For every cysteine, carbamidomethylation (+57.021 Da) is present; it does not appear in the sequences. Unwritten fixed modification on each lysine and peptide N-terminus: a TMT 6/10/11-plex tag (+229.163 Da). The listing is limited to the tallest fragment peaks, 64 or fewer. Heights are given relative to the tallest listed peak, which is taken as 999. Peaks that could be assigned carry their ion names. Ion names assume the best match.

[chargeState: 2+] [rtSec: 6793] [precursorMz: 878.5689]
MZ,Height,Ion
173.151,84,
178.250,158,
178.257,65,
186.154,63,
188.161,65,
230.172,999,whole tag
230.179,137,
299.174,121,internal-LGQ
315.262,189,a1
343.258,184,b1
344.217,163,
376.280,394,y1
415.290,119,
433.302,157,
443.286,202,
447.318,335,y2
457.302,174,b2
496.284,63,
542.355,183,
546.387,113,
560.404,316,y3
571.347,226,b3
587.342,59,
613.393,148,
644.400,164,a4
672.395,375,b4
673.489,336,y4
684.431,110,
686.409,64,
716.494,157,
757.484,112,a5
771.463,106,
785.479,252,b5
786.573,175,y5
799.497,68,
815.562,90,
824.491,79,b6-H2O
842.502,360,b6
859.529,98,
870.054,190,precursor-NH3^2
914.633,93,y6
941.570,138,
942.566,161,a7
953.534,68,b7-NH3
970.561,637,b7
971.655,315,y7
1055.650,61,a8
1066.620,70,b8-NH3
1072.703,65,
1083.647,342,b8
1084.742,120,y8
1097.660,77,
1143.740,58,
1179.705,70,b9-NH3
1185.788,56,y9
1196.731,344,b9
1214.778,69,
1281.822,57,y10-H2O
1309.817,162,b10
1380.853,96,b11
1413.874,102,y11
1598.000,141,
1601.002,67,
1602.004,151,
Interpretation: INNTLGQILLAK, 99%
PTMs: only the fixed ones
Molecular formula: C74[13C]8H144N18[15N]2O21
Monoisotopic mass: 1755.1024 Da
Bonds covered: 11 of 11
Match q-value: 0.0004
Source protein: Tryptophan synthase beta chain (trpB, B8FVH6)
Position in protein: 95-106

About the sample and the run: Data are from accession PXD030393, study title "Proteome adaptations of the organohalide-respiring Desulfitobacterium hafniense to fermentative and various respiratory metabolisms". Sample: Desulfitobacterium hafniense DCB-2. Recorded for this sample: strain: DCB-2; material: cells; extract: OFF-Gel peptide fraction; fraction: 12. Proteolytic enzyme: trypsin. The mass spectrometer used was Orbitrap Fusion Lumos, with HCD as the fragmentation method.